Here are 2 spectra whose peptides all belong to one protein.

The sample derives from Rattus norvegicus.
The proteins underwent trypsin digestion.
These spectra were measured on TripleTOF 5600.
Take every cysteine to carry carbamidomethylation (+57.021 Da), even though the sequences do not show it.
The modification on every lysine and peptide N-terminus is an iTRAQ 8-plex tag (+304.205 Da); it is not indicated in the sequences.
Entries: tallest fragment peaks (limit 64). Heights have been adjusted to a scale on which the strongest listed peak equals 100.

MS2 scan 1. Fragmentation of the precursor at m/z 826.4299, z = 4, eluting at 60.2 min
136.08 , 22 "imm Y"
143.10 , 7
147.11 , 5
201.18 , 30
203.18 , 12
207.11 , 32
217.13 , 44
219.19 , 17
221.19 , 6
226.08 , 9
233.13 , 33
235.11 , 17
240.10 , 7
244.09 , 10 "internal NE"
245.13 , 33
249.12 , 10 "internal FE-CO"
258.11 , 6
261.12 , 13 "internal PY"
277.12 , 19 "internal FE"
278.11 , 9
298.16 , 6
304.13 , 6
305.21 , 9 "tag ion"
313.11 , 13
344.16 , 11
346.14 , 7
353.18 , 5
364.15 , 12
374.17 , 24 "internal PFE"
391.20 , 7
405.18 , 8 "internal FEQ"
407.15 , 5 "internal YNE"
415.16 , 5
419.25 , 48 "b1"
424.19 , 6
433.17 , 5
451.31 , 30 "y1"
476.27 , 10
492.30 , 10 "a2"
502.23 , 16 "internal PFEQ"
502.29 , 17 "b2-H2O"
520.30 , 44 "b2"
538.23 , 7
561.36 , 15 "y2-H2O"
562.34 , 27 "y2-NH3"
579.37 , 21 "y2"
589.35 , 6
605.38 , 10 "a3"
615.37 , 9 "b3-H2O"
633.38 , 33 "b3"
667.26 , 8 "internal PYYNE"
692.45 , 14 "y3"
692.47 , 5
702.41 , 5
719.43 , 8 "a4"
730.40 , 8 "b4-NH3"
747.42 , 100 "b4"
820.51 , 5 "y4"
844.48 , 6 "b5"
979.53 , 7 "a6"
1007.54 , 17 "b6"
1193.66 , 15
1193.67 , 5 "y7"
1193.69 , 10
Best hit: NTLNPYYNESFSFEVPFEQIQK
Chance of being right: 99%
Runners-up: nothing close

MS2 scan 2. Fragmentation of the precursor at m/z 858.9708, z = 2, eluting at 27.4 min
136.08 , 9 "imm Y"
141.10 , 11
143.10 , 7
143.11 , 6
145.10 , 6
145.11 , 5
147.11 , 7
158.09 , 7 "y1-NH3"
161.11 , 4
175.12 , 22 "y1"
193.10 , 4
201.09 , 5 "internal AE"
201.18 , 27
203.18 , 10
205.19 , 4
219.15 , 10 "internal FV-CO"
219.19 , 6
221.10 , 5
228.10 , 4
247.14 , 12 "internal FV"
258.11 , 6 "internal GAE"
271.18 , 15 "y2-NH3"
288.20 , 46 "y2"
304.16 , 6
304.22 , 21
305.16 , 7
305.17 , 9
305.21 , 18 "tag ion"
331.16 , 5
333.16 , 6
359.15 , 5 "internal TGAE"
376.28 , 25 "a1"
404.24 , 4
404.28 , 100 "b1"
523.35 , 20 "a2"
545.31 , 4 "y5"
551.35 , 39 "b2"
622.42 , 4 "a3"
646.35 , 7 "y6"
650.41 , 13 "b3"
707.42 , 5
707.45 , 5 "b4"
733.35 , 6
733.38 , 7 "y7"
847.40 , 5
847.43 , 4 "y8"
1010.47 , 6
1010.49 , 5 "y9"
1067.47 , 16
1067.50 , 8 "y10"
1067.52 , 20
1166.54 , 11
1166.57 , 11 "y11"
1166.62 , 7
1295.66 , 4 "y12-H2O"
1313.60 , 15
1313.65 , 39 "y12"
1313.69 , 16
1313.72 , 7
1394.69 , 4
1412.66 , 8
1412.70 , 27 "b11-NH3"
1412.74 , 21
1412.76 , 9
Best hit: VFVGYNSTGAELR
Chance of being right: 99%
Runners-up: nothing close

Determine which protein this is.
Synaptotagmin-1 (Syt1, P21707).

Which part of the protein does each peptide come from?
NTLNPYYNESFSFEVPFEQIQK (333-354), VFVGYNSTGAELR (376-388).

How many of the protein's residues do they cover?
35 of 421 residues, which is 8%.